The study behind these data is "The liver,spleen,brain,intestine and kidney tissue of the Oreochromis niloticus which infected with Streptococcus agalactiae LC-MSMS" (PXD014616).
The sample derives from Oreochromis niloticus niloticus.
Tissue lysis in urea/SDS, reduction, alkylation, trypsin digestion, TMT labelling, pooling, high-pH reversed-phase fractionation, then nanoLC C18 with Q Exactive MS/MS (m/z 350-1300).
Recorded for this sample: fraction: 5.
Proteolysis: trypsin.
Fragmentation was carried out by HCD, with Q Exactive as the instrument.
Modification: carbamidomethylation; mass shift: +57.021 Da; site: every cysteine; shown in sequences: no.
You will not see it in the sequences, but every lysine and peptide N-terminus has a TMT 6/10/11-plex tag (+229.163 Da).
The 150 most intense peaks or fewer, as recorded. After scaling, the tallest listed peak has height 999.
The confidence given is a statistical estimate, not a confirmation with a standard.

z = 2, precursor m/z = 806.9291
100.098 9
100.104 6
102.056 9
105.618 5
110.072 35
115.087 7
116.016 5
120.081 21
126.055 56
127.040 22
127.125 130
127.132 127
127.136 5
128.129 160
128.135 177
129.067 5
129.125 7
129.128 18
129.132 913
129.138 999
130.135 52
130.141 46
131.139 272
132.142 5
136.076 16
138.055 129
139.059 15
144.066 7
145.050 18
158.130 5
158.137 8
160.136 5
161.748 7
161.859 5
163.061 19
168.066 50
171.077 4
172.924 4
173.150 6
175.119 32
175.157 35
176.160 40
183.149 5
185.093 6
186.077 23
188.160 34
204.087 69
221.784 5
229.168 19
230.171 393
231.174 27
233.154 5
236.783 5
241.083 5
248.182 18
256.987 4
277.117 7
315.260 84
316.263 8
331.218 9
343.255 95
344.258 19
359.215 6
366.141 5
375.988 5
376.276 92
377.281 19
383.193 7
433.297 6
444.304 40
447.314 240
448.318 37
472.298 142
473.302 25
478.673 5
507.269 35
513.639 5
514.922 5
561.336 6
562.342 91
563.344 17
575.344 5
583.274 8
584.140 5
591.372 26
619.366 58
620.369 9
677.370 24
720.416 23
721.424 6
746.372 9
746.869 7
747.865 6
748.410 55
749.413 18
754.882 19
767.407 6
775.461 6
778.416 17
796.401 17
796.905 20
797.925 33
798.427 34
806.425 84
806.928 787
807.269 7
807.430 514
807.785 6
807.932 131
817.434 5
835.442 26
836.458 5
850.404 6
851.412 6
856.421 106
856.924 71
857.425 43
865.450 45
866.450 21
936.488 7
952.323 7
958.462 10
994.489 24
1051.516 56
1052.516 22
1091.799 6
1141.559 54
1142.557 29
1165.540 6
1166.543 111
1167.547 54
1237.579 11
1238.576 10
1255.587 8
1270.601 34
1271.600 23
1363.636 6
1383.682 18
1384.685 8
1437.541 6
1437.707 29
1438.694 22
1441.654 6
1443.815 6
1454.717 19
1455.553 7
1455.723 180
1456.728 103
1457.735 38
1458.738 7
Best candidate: LEFESTDDAK
Reliability: 0.99
Error: +2.4 ppm; Bonds covered: 9 of 9; Precursor neutral mass: 1611.844 Da; Cleavage: one end was not made by the enzyme; Order taken from the database: none
Marked peaks: 376.276 y1 | 447.314 y2 | 562.342 y3 | 677.370 y4 | 778.416 y5 | 865.450 y6 | 994.489 y7 | 1141.559 y8 | 1270.601 y9 | 343.255 b1 | 472.298 b2 | 619.366 b3 | 748.410 b4 | 835.442 b5 | 936.488 b6 | 1051.516 b7 | 1166.543 b8 | 1237.579 b9 | 817.434 b5-H2O | 315.260 a1 | 444.304 a2 | 591.372 a3 | 720.416 a4 | 797.925 precursor-H2O++ | 806.928 precursor++ | 277.117 int(EF) | 102.056 Imm-E | 120.081 Imm-F | 230.171 tag ion | 127.125 reporter ion | 127.132 reporter ion | 127.136 reporter ion | 128.129 reporter ion | 128.135 reporter ion | 129.125 reporter ion | 129.128 reporter ion | 129.132 reporter ion | 129.138 reporter ion | 130.135 reporter ion | 130.141 reporter ion | 131.139 reporter ion | 132.142 reporter ion isotope | 231.174 tag ion isotope | 316.263 a1 isotope | 344.258 b1 isotope | 377.281 y1 isotope | 448.318 y2 isotope | 473.302 b2 isotope | 563.344 y3 isotope | 620.369 b3 isotope | 721.424 a4 isotope | 749.413 b4 isotope | 798.427 precursor-H2O++ isotope | 807.430 precursor++ isotope | 807.932 precursor++ 2nd isotope | 866.450 y6 isotope | 1052.516 b7 isotope | 1142.557 y8 isotope | 1167.547 b8 isotope | 1238.576 b9 isotope | 1271.600 y9 isotope